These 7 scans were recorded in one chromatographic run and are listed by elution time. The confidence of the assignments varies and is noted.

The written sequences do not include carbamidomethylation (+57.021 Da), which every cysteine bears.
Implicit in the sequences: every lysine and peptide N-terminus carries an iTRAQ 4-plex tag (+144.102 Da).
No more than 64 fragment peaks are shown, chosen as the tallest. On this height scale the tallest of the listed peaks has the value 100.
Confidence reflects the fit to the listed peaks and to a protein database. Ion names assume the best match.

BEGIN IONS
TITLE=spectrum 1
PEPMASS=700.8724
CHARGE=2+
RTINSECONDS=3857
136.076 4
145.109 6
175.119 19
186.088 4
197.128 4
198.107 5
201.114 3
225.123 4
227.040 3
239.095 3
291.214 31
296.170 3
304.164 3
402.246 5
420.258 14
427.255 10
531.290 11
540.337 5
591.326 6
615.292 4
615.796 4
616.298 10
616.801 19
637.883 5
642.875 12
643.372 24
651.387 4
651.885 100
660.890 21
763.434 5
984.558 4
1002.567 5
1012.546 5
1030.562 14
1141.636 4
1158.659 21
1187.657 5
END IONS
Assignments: -
Possible sequences: unknown
Observed mass: 1399.730 Da

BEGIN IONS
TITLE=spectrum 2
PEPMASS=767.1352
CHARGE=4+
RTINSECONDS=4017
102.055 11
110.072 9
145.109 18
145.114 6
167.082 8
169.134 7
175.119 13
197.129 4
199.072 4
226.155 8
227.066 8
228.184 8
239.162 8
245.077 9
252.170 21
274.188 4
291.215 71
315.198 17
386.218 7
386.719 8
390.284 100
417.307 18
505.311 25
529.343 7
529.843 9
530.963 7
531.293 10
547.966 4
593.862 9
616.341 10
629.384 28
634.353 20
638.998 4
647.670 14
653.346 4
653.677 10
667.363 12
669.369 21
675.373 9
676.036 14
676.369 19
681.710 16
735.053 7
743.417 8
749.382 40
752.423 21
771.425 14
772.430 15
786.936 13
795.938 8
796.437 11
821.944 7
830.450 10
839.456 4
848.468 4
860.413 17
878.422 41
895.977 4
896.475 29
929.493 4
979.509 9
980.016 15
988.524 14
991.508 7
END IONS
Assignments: -
Possible sequences: not identified
Observed mass: 3064.512 Da

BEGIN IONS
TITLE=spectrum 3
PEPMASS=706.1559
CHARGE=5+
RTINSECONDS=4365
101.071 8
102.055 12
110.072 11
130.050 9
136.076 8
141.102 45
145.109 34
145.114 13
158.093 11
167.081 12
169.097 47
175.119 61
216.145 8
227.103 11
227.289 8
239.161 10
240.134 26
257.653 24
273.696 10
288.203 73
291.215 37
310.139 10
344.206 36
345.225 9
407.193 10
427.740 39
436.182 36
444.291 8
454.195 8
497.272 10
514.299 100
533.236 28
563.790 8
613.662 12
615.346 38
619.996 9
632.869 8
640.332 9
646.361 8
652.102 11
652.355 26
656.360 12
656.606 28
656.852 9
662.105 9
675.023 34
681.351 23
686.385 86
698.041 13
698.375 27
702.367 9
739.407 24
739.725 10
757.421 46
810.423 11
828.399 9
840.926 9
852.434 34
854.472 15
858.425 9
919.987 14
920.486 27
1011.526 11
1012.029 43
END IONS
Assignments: -
Possible sequences: not identified
Observed mass: 3525.743 Da

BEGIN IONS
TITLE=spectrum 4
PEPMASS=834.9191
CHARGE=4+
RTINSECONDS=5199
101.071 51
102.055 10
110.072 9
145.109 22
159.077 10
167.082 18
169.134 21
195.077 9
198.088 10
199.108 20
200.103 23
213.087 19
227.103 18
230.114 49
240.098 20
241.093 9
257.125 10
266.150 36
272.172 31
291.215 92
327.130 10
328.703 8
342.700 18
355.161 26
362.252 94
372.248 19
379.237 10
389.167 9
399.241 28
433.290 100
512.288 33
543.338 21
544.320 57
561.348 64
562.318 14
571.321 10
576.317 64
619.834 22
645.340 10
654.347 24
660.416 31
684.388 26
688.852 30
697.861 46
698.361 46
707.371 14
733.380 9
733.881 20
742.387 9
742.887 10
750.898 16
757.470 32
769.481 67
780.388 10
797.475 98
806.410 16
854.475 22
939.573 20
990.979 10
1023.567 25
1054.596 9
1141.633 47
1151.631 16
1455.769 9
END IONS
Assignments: -
Possible sequences: unidentified
Observed mass: 3335.647 Da

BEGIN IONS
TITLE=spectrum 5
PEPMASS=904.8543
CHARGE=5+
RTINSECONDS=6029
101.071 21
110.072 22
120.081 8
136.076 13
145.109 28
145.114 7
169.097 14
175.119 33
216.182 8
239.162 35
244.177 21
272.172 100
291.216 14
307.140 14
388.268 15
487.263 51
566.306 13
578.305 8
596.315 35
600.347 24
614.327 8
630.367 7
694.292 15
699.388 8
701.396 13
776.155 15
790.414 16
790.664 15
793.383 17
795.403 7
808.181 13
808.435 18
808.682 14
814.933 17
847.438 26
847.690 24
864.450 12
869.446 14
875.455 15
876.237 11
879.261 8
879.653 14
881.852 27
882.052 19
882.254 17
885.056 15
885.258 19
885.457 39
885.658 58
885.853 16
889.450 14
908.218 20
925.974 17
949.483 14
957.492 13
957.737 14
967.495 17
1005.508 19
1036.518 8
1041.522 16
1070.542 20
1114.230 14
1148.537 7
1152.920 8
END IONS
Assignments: -
Possible sequences: no reliable match
Observed mass: 4519.235 Da

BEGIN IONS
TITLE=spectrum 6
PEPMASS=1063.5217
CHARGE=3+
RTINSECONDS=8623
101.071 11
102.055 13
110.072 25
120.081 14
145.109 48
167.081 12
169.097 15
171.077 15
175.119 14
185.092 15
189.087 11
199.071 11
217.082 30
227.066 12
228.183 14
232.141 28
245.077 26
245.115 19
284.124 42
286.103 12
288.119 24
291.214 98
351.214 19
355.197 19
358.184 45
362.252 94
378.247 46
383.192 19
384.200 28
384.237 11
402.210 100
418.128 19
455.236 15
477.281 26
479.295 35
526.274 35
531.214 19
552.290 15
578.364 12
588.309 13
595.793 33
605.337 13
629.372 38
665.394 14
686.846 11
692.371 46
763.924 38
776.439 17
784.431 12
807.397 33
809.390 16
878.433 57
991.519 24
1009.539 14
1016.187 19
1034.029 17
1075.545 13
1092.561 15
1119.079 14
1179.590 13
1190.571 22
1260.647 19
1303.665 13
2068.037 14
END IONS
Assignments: -
Possible sequences: unassigned
Observed mass: 3187.543 Da

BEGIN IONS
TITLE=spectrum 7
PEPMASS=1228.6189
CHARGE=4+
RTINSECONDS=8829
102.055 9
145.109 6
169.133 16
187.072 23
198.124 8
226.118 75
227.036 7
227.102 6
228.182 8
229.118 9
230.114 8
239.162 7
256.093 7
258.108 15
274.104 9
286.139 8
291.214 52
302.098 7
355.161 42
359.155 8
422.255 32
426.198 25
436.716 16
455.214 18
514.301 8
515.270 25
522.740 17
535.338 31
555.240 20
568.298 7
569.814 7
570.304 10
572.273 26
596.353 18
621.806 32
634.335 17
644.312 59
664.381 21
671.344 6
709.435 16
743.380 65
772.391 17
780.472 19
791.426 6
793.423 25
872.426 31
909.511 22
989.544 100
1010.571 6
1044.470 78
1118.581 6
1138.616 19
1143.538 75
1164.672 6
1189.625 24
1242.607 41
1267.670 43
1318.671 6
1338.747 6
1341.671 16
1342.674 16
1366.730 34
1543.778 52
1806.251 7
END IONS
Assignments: -
Possible sequences: unknown
Observed mass: 4910.446 Da

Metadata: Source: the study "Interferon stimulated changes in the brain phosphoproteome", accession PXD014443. Taxonomy: Mus musculus. Enzymatic digestion was performed using trypsin. Acquired on Q Exactive.